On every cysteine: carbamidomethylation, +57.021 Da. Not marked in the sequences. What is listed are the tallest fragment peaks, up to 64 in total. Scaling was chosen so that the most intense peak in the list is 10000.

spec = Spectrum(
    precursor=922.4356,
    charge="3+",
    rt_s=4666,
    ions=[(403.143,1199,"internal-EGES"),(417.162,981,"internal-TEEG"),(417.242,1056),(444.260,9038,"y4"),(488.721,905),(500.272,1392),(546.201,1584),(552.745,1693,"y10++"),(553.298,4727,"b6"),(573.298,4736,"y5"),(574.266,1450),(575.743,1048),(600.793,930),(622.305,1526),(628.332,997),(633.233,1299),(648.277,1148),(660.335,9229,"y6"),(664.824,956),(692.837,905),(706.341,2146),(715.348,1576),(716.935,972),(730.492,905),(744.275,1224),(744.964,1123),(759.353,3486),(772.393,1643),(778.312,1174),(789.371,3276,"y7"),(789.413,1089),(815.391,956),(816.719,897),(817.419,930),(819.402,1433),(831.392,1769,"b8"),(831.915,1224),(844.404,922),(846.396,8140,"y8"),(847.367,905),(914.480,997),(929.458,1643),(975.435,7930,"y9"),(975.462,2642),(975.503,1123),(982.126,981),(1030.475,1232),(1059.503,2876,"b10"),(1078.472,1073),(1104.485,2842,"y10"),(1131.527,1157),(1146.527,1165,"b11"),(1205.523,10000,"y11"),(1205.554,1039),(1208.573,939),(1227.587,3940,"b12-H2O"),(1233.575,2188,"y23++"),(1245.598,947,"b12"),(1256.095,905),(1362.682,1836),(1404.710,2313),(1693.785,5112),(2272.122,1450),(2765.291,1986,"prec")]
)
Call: GLEPGVDYDISVTTITEEGESEPATR (confidence 99%)
Mods: none | Elemental formula: C117H185N29O48 | Share of listed intensity explained: 56% | Cleavages seen: 14 of 25 | Residues the ladder does not order: G1-E3, P4-V6, D7-Y8, D9-I10, T13-I15, P23-R26

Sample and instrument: Proteins were cut into peptides with trypsin. Instrument of acquisition: timsTOF Pro.